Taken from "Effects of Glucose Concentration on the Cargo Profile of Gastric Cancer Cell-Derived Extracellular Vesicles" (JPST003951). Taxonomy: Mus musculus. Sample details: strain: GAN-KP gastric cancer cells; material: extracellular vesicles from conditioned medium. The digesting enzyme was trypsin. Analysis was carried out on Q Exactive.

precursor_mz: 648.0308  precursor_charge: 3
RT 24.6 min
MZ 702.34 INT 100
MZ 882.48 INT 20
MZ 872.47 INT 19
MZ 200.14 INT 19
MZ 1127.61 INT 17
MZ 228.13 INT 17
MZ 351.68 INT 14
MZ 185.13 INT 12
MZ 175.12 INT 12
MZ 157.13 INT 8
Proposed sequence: AKPGAYKVQVVVPEAETR (0.60)
Measured neutral mass: 1941.071 Da
Explained peaks: y1 = 175.12, b2 = 200.14, internal VQ = 228.13, y6 2+ = 351.68, y6 = 702.34, y8-H2O = 882.48, y10 = 1127.61